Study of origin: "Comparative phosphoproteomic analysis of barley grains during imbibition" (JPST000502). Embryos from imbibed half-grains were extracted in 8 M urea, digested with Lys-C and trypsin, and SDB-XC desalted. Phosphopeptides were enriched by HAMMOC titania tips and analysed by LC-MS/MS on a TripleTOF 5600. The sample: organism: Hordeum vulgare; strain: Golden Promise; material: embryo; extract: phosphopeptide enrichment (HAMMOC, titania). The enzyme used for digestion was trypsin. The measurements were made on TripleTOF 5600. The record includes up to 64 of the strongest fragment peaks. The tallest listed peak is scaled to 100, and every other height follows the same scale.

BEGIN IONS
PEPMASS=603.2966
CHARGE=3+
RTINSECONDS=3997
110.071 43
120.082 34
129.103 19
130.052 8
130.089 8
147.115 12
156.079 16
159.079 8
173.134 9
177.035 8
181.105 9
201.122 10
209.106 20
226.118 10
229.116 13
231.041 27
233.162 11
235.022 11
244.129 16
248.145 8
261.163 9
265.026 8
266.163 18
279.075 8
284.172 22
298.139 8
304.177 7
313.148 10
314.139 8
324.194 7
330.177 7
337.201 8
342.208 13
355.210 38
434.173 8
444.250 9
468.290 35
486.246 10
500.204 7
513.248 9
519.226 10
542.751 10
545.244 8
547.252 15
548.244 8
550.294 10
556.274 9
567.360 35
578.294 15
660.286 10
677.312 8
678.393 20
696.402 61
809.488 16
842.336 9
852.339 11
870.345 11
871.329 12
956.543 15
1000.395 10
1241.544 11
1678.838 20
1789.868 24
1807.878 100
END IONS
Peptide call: KDSLC(gsh)FIEVIAHK (0.85); else something unlisted (0.15)
Mods: glutathionylation on C5
Chemical formula: C78H126N20O25S2
Matched intensity: 55%
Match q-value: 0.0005
Observed mass: 1806.868 Da
Ion assignments: y1 +K 147.115, y2 +H 284.172, y3 +A 355.210, y4 +I 468.290, y5 +V 567.360, y6 +E 696.402, y7 +I 809.488, y8 +F 956.543, b2 +KD 244.129, b4 +SL 444.250, b5 +C(gsh) 852.339, b6++ +F 500.204, y1-H2O 129.103, y2-H2O 266.163, y3-H2O 337.201, y6-H2O 678.393, b2-H2O 226.118, b3-H2O 313.148, b3-NH3 314.139, precursor 1807.878, H immonium 110.071, F immonium 120.082